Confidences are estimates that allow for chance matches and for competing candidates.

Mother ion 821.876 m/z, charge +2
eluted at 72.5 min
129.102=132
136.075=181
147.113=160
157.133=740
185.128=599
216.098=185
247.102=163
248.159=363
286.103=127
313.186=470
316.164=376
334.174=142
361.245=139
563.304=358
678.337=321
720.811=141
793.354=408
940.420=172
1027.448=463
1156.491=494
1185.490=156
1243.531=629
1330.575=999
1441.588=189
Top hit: ALQSSESFDDSDITK - very high
Formula: C68H107N17O30
Explained intensity: 86%
Backbone bonds with an ion: 12 of 14
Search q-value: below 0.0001
Protein's organism: Saccharomyces cerevisiae
Precursor neutral mass: 1641.737 Da
Residues whose order the peaks leave open: A1-L2, S11-D12
Annotation: y1-H2O 129.102 | y1 147.113 | a2 157.133 | b2 185.128 | internal-QS 216.098 | y2 248.159 | b3 313.186 | y3 361.245 | y5 563.304 | y6 678.337 | y13-H2O++ 720.811 | y7 793.354 | y8 940.420 | y9 1027.448 | y10 1156.491 | y11 1243.531 | y12 1330.575 | y13-NH3 1441.588

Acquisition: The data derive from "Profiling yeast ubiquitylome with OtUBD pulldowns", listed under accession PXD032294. This sample is of Saccharomyces cerevisiae origin. Sample conditions: material: whole cell lysate, affinity pulldown eluate; medium: YPD; time: mid-exponential phase. The proteins had been digested by trypsin. MS used: Q Exactive.